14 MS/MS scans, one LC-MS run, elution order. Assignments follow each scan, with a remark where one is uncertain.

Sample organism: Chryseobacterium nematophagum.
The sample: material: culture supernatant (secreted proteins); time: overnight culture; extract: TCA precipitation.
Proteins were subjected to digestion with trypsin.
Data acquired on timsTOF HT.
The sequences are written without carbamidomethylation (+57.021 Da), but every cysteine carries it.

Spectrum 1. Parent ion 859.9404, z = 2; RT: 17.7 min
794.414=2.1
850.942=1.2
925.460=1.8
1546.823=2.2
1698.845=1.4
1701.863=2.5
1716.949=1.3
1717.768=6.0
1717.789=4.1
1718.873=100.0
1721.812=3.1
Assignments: y8 at 925.460 | y13 at 1546.823 | b7 at 794.414 | precursor-H2O²⁺ at 850.942 | precursor at 1718.873
Putative peptide: GDKVEHKYEITNTGK (confidence 60%)
Observed mass: 1717.866 Da

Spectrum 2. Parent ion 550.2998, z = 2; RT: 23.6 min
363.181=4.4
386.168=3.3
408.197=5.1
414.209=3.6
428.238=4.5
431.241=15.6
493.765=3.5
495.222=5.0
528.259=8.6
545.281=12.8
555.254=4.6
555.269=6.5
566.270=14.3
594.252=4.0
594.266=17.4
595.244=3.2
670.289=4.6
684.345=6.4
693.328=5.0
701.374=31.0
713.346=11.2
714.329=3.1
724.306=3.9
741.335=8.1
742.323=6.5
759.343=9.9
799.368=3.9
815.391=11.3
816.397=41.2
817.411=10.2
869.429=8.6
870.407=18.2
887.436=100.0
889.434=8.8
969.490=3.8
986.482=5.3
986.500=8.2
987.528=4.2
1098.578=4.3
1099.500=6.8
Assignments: y3 +HFK at 431.241 | y4 +N at 545.281 | y6 +GV at 701.374 | y7 +D at 816.397 | y8 +A at 887.436 | y9 +V at 986.500 | y9²⁺ at 493.765 | y3-NH3 at 414.209 | y4-NH3 at 528.259 | y6-NH3 at 684.345 | y7-NH3 at 799.368 | y8-H2O at 869.429 | y8-NH3 at 870.407 | y9-NH3 at 969.490 | internal DGVN at 386.168 | internal GVNH at 408.197
Putative peptide: IVADGVNHFK (confidence 99%)
Mass error: +2.6 ppm | Observed mass: 1098.585 Da

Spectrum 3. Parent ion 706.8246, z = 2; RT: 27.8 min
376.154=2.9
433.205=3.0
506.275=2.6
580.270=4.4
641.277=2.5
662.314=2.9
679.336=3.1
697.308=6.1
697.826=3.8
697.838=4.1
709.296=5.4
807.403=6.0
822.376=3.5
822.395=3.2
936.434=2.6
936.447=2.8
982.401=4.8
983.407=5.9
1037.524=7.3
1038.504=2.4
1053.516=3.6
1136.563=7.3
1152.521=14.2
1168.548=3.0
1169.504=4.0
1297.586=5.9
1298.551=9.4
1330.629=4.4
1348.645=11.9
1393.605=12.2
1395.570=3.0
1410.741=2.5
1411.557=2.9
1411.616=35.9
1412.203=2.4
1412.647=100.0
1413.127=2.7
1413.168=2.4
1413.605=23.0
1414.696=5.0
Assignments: y4 at 433.205 | y5 +F at 580.270 | y6 +V at 679.336 | y7 +Q at 807.403 | y8 +E at 936.447 | y10 +DT at 1152.521 | b3 +IM(ox)D at 376.154 | y6-NH3 at 662.314 | y11-H2O²⁺ at 641.277 | precursor-H2O²⁺ at 697.826 | precursor at 1412.647
Putative peptide: IM(ox)DTEQVFDGNK (confidence 90%)
Mass error: +4.0 ppm | Observed mass: 1411.635 Da

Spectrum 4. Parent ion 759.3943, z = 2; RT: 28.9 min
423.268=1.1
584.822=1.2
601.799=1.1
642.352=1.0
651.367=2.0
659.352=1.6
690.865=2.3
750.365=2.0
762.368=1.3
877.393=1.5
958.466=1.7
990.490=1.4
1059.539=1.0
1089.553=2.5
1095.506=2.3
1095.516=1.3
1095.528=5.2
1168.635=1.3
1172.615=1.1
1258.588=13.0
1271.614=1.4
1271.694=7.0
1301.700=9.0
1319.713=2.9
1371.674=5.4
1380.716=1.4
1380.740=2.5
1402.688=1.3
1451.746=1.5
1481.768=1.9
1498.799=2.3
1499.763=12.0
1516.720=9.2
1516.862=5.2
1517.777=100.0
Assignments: y3 +YIK at 423.268 | y5 +LD at 651.367 | y9 at 1168.635 | y9²⁺ at 584.822 | y11 +PD at 1380.716 | y11²⁺ at 690.865 | b9 at 1095.516 | b10 +Y at 1258.588 | b11 +I at 1371.674 | precursor at 1517.777
Putative peptide: HPDRPYTLDYIK (confidence 90%)
Mass error: +4.4 ppm | Observed mass: 1516.774 Da

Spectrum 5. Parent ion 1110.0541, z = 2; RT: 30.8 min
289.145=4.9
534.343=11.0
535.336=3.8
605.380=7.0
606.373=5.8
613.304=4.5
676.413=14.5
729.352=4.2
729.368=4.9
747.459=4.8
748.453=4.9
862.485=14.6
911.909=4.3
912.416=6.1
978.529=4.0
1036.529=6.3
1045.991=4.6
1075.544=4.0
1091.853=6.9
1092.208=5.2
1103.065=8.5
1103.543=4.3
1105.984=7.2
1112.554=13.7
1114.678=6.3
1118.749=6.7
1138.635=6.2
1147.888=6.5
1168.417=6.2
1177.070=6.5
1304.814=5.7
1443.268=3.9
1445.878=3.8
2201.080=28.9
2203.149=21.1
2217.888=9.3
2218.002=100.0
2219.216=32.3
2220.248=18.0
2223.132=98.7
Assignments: y8 at 729.368 | y18²⁺ at 911.909 | b5 at 534.343 | b6 +A at 605.380 | b7 +A at 676.413 | b8 +A at 747.459 | b9 +D at 862.485 | y18²⁺ iso1 at 912.416
Putative peptide: GLIIHAAADDFHTQPTGNAGGR (confidence 90%)
Mass error: +2.6 ppm | Observed mass: 2218.094 Da

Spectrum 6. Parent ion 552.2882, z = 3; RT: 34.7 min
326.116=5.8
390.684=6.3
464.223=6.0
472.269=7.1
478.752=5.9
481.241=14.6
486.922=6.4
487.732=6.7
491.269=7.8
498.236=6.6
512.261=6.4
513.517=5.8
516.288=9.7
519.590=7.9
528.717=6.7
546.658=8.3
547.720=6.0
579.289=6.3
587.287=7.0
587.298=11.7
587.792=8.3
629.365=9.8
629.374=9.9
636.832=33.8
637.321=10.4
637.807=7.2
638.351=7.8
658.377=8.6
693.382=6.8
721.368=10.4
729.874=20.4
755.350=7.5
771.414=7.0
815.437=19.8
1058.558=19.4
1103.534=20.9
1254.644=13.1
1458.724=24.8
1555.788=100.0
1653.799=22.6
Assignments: y4 at 516.288 | y5 +I at 629.374 | y7 +GE at 815.437 | y8²⁺ +K at 472.269 | y9 +D at 1058.558 | y10²⁺ +D at 587.298 | y11²⁺ +V at 636.832 | y12 +W at 1458.724 | y12²⁺ at 729.874 | y13 +P at 1555.788 | y11-H2O at 1254.644 | b5-H2O at 579.289 | internal PWVD at 498.236
Putative peptide: VPWVDDKGEIQVNR (confidence 99%)
Mass error: -2.8 ppm | Observed mass: 1653.843 Da

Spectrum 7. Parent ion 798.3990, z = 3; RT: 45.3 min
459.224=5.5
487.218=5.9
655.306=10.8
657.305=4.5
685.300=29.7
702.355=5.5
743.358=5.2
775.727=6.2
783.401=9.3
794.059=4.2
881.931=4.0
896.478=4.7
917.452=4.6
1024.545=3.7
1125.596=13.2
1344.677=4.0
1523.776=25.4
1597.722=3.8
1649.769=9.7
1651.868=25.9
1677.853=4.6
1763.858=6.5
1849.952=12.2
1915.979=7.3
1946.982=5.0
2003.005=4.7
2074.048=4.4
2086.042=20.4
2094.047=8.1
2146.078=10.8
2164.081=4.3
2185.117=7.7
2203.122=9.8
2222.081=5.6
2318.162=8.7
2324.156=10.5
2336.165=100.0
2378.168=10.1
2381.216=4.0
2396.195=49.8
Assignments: y7 at 743.358 | y15 at 1649.769 | y16²⁺ +I at 881.931 | y17²⁺ +A at 917.452 | y18 +I at 1946.982 | y19 +F at 2094.047 | y21 +IE at 2336.165 | y21-H2O at 2318.162
Putative peptide: GIEFIAISANDVEKYPADSPEK (confidence 90%)
Mass error: -1.9 ppm | Observed mass: 2392.175 Da

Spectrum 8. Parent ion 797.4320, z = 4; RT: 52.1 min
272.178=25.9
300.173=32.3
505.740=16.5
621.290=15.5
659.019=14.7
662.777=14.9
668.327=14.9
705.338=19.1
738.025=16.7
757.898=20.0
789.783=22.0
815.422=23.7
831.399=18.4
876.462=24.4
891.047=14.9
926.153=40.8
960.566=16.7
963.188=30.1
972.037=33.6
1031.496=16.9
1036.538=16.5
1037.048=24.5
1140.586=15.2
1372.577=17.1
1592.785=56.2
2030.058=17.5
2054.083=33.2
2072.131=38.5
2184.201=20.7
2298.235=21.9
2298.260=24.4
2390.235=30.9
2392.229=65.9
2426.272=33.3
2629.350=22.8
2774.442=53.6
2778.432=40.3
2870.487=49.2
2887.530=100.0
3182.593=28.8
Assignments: y17²⁺ at 972.037 | y19 +IQ at 2184.201 | y20 +N at 2298.235 | y21 +Q at 2426.272 | y23³⁺ +SN at 876.462 | y24 +F at 2774.442 | y25 +L at 2887.530 | y25³⁺ at 963.188 | b2 +WL at 300.173 | y18-NH3 at 2054.083 | y25-NH3 at 2870.487 | a2 at 272.178
Putative peptide: WLLFSNQNIQTEEQAKEILAAEKNQLK (confidence 90%)
Mass error: +8.4 ppm | Observed mass: 3185.699 Da

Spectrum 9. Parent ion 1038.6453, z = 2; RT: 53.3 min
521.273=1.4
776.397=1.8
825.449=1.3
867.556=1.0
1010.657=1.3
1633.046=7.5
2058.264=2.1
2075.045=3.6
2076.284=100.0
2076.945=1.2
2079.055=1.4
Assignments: y10 at 1010.657 | y16 at 1633.046 | y17²⁺ +T at 867.556 | b9 at 825.449 | precursor at 2076.284
Putative peptide: TGAITPVANLKPVLLAGTIVK (confidence 60%)
Observed mass: 2075.276 Da

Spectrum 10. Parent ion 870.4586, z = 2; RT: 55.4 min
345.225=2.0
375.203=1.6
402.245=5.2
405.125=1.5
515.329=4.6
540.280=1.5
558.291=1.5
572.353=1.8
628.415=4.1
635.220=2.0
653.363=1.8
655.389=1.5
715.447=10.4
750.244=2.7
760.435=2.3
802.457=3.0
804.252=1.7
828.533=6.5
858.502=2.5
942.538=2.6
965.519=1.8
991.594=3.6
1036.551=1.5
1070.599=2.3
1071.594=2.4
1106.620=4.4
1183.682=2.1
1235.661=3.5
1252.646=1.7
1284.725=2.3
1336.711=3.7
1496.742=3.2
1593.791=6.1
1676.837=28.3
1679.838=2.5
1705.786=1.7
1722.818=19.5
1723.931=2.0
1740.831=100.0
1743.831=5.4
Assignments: y3 +AVR at 345.225 | y6 +NPV at 655.389 | y7 +F at 802.457 | y8 +Y at 965.519 | y9 +A at 1036.551 | b3 +NIF at 375.203
Putative peptide: NIFLESAYFNPVAVR (confidence 90%)
Mass error: -0.9 ppm | Observed mass: 1738.903 Da
Probable second peptide in the scan: M(ox)PCTEDYLSLILNR [z=2] - y3 at 402.245 | b3 at 405.125 | y4 at 515.329 | y5 at 628.415 | b5 at 635.220 | y6 at 715.447 | b6 at 750.244 | y7 at 828.533 | y8 at 991.594 | y9 at 1106.620 | y10 at 1235.661 | y11 at 1336.711 | y12 at 1496.742 | y13 at 1593.791

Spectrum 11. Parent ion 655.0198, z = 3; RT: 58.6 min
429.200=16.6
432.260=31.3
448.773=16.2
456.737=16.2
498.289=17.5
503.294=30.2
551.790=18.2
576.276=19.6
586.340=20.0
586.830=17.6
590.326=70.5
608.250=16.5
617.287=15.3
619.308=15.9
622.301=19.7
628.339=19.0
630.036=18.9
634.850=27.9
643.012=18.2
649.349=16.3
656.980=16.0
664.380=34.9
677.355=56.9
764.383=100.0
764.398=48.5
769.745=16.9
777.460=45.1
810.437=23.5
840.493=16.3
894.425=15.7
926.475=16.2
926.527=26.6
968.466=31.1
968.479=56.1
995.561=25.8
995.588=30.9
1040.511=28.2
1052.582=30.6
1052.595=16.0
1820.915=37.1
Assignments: y4 at 432.260 | y5 +A at 503.294 | y6 +S at 590.326 | y7 +S at 677.355 | y8 +S at 764.383 | y10 +GF at 968.479 | b7 at 664.380 | b8 +I at 777.460 | b10 +FA at 995.561 | b10²⁺ at 498.289 | b11 +G at 1052.582 | y9-NH3 at 894.425 | b13-H2O²⁺ at 634.850 | precursor-NH3³⁺ at 649.349
Putative peptide: LGAVHSVIFAGFSSSAVASR (confidence 90%)
Mass error: +2.7 ppm | Observed mass: 1962.038 Da

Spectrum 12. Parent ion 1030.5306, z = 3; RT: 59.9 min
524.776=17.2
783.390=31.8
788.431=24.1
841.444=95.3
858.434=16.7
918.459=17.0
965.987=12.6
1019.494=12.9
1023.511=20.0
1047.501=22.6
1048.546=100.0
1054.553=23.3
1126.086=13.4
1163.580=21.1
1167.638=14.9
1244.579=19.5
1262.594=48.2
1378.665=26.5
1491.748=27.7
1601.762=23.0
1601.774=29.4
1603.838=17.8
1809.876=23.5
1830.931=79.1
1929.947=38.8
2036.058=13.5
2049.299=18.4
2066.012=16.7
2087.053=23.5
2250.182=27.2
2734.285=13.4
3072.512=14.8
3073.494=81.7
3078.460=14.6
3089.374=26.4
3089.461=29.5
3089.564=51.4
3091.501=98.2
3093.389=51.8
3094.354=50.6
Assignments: y7 at 788.431 | y9 +PY at 1048.546 | y9²⁺ at 524.776 | y10 +D at 1163.580 | y12 +NT at 1378.665 | y13 +L at 1491.748 | y16 +PEL at 1830.931 | y15-H2O²⁺ at 858.434
Putative peptide: VIEFNSKLEAQPELLNTDPYGDGWIIK (confidence 60%)
Observed mass: 3088.570 Da

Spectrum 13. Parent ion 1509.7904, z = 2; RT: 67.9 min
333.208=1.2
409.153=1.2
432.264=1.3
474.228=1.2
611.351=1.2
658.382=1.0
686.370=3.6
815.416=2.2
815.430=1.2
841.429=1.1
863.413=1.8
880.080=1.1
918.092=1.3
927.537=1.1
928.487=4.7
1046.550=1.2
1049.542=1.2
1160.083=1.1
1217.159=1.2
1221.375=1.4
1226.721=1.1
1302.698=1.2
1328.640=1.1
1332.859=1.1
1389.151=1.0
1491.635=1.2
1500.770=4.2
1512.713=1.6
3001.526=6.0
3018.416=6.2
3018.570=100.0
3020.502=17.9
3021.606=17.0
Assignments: y8 at 863.413 | y24²⁺ at 1302.698 | b7 at 686.370 | b8 +E at 815.416 | b9 +I at 928.487 | precursor-H2O²⁺ at 1500.770 | precursor at 3018.570
Putative peptide: VLSDGTIEIPVVVNIIYNSETGDISNTR (confidence 60%)
Observed mass: 3017.566 Da

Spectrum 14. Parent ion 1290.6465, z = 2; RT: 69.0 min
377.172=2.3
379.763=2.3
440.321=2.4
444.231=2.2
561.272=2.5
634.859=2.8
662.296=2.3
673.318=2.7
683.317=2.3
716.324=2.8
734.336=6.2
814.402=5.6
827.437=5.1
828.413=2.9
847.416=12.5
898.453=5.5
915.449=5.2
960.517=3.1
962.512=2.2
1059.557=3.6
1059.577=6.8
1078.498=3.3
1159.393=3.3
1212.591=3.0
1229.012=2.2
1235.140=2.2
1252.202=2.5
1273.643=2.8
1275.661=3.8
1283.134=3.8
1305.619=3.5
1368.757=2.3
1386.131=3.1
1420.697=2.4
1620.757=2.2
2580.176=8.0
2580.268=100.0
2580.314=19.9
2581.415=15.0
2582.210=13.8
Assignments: y8 at 814.402 | y9 +T at 915.449 | y10 +Y at 1078.498 | y12 +NL at 1305.619 | y15 +VSE at 1620.757 | b6 at 734.336 | b7 +I at 847.416 | b8 +I at 960.517 | b9 +V at 1059.577 | b11 +SE at 1275.661 | b6-H2O at 716.324 | precursor at 2580.268
Putative peptide: TFNELEIIVSENLYTSFTGSSTK (confidence 90%)
Mass error: +5.5 ppm | Observed mass: 2579.278 Da